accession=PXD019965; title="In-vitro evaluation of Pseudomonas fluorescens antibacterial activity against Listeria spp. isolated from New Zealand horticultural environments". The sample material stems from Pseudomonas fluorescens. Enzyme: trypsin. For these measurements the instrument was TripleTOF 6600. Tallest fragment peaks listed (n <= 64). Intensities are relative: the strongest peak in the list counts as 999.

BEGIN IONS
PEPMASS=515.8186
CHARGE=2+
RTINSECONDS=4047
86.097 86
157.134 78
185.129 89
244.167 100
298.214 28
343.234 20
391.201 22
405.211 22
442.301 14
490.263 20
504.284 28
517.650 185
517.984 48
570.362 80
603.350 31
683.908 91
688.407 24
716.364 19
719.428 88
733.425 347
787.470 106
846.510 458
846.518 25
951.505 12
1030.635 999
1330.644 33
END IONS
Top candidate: ALLYQVVPK - secure
PTMs: none; Formula: C50H83N11O12; Theoretical neutral mass: 1029.6223 Da; Bonds covered: 6 of 8; Source protein: DNA-directed RNA polymerase subunit beta' (rpoC, C3K2Y2)
Interpreted peaks:
mz,ion
1030.64,precursor
846.51,y_7
733.43,y_6
787.47,b_7
244.17,y_2
185.13,b_2
86.10,Imm-L/I
570.36,y_5
157.13,a_2
504.28,LYQV internal
298.21,b_3
688.41,b_6
405.21,LYQ internal
391.20,YQV internal
343.23,y_3
442.30,y_4